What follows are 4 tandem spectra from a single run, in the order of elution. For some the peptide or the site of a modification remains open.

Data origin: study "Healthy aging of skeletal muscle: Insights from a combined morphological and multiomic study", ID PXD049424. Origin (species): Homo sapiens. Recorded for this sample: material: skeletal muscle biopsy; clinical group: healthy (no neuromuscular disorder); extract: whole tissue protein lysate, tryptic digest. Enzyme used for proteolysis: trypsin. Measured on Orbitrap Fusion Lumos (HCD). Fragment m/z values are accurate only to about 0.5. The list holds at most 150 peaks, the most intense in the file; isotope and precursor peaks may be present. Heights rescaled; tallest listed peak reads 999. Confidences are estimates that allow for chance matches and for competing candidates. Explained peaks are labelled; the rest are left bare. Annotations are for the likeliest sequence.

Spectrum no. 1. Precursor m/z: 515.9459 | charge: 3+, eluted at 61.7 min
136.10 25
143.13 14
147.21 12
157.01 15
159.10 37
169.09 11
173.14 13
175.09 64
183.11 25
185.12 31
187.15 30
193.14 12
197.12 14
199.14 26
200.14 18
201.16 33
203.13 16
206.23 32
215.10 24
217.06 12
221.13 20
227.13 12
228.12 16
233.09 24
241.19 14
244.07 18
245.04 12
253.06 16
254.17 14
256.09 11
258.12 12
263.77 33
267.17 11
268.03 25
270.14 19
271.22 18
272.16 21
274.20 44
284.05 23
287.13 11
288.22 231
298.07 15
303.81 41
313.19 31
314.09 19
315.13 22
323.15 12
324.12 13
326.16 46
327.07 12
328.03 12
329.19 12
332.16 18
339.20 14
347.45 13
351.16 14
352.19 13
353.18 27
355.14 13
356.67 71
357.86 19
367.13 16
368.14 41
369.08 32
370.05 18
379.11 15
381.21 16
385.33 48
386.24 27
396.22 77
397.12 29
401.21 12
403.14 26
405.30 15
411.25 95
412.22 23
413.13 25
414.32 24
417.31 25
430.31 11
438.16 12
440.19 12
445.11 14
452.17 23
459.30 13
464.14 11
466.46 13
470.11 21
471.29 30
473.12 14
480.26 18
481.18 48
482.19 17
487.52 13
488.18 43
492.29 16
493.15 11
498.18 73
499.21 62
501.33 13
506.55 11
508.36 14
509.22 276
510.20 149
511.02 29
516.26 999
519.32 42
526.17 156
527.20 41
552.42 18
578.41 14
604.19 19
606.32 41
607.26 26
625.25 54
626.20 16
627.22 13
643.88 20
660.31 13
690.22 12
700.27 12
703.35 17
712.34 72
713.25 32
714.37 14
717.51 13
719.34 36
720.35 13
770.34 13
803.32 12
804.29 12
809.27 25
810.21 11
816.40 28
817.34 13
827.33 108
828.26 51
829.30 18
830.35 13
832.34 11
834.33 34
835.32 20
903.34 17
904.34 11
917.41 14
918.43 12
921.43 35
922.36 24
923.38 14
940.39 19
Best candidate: unknown

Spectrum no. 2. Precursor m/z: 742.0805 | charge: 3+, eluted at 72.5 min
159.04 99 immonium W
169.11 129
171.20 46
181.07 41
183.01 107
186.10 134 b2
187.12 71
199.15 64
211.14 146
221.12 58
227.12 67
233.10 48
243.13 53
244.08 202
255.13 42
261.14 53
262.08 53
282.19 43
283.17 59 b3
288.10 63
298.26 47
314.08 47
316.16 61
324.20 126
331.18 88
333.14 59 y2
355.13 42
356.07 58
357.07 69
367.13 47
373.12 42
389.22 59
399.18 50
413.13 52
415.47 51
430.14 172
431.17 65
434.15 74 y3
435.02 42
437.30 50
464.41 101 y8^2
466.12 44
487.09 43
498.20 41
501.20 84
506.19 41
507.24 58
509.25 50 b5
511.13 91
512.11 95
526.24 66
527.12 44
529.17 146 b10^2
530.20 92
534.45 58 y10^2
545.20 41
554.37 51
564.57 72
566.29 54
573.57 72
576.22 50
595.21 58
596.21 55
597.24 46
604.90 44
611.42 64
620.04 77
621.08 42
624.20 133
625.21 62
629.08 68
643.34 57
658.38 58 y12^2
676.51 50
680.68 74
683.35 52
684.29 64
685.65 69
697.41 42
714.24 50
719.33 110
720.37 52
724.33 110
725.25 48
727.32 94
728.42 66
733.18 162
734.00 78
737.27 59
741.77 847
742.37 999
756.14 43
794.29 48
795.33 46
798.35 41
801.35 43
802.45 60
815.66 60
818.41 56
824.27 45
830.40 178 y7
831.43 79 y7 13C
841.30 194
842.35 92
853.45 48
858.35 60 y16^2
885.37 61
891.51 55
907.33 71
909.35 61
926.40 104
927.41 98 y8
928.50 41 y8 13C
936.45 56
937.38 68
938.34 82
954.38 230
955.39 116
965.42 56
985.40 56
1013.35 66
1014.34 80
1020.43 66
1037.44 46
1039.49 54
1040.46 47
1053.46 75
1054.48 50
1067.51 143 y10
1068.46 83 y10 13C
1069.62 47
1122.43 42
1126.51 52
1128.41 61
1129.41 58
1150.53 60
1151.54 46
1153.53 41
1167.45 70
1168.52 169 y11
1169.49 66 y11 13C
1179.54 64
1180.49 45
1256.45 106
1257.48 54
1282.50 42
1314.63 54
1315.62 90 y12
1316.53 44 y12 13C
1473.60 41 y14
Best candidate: GKPLILEGTFTGT[Dehydrated]PPISVTWK
Certainty: 75%
Alternative assignments: GKPLILEGTFT[Dehydrated]GTPPISVTWK (prob. 15%)

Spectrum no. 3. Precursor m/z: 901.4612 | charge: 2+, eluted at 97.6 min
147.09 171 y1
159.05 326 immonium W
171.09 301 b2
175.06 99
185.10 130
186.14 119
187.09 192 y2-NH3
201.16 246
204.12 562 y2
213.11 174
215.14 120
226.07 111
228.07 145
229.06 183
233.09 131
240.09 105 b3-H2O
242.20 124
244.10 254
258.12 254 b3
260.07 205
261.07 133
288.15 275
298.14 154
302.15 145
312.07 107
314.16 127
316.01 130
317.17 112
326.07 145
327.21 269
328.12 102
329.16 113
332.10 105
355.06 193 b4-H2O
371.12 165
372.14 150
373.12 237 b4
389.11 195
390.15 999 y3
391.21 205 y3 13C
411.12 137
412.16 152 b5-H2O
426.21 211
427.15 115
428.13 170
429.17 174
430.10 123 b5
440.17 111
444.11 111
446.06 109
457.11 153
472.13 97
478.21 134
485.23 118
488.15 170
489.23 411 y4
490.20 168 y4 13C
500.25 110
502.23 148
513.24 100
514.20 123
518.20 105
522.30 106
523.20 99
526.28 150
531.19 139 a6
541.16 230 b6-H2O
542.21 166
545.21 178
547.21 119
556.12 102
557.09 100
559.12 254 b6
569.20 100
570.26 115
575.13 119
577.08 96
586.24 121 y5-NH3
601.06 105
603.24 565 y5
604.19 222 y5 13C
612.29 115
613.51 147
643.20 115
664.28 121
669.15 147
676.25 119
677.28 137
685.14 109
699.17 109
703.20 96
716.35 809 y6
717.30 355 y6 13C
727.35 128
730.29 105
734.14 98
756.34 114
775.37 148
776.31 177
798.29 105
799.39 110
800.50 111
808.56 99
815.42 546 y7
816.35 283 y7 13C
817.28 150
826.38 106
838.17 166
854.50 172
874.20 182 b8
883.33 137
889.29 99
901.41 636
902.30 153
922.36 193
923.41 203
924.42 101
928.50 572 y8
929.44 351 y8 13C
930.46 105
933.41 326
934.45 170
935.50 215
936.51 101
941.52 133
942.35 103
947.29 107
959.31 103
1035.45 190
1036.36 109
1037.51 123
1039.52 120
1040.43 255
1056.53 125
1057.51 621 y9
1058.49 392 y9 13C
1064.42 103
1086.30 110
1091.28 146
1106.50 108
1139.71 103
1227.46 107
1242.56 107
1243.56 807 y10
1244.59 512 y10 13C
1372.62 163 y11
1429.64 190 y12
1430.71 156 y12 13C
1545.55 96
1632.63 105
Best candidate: GLSDGEWQ[Deamidated]LVLNVWGK
Certainty: 95%

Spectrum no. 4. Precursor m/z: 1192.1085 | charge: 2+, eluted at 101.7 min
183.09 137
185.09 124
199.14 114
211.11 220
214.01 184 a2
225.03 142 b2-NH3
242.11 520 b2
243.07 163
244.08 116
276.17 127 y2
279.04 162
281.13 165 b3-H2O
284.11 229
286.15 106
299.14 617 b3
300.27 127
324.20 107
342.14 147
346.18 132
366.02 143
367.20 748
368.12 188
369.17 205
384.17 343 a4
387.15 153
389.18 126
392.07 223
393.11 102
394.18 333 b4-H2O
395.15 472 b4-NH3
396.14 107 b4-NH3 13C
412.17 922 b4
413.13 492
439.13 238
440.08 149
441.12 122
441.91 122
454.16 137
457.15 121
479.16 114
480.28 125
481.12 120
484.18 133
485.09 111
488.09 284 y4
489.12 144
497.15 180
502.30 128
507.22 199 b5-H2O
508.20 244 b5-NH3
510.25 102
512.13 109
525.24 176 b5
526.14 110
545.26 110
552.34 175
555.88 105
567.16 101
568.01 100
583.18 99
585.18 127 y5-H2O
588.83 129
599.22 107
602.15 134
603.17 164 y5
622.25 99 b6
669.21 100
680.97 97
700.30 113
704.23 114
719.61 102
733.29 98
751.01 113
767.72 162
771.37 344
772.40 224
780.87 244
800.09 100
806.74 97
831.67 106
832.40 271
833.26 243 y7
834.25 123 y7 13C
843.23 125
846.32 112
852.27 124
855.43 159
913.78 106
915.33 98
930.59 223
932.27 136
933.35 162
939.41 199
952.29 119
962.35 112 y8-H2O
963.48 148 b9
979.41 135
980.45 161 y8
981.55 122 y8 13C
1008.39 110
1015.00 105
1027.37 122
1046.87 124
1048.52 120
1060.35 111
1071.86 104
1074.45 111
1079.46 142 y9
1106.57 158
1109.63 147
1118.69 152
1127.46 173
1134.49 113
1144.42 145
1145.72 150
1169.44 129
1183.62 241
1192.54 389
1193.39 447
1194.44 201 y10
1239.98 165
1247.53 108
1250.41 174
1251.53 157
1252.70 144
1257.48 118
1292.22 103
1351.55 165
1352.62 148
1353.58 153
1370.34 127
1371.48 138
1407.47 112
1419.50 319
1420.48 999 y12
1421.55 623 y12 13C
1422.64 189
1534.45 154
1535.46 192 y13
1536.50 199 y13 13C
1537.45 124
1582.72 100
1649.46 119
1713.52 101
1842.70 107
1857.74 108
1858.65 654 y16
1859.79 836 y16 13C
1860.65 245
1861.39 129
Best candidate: QLGIIPLLDPEDVFTEN[Deamidated]PDEK
Certainty: 60%
Alternative assignments: QLGIIPLLDPEDVFTENPDEK at M+1 (prob. 5%)